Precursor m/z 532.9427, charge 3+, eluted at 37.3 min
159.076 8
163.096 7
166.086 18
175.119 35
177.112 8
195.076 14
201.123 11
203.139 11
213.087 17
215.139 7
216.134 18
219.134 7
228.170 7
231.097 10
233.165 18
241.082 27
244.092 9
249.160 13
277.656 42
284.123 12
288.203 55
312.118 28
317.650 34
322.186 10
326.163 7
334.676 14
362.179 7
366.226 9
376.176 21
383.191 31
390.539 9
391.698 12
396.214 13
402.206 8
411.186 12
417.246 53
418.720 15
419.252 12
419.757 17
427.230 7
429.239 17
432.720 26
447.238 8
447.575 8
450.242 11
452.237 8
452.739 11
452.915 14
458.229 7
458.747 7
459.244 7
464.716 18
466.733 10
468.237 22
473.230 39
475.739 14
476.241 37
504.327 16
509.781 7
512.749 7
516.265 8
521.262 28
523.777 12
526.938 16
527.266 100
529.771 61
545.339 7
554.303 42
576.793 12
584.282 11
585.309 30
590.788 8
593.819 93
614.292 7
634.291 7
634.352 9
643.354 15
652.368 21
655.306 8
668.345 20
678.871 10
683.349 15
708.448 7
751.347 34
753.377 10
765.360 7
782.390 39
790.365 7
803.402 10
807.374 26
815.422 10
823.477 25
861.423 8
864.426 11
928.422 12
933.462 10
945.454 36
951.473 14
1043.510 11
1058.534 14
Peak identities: {"175.119": "y1", "288.203": "y2", "417.246": "y3", "554.303": "y4", "277.656": "y4 2+", "668.345": "y5", "334.676": "y5 2+", "782.390": "y6", "391.698": "y6 2+", "945.454": "y7", "473.230": "y7 2+", "1058.534": "y8", "529.771": "y8 2+", "593.819": "y9 2+", "643.354": "y10 2+", "429.239": "y10 3+", "678.871": "y11 2+", "452.915": "y11 3+", "241.082": "b2", "312.118": "b3", "411.186": "b4", "652.368": "b6", "815.422": "b7", "1043.510": "b9", "590.788": "b10 2+", "655.306": "b11 2+", "326.163": "y5-NH3 2+", "765.360": "y6-NH3", "928.422": "y7-NH3", "464.716": "y7-NH3 2+", "585.309": "y9-NH3 2+", "634.352": "b6-H2O", "213.087": "a2", "284.123": "a3", "383.191": "a4", "526.938": "prec-H2O 3+", "527.266": "prec-NH3 3+", "228.170": "internal-VK"}
Candidate sequences:
1. [Gln->pyro-Glu]-QEAVKLYNNHEIR (firm)
Chemical formula: C70H109N21O22 | Calculated mass: 1595.8056 Da | Mass error: +0.4 ppm | Backbone bonds with an ion: 11 of 12 | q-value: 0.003 | From protein: Heterogeneous nuclear ribonucleoprotein Q (SYNCRIP, O60506) | Species: Homo sapiens

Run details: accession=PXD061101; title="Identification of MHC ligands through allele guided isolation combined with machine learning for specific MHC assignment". This sample is of Homo sapiens origin. The sample: strain: LP-1; material: cell line MHC class I immunopeptides; extract: 20% acetonitrile C18 elution. The peptides were not produced by a protease digestion step. Note that the data were acquired on Q Exactive with HCD fragmentation.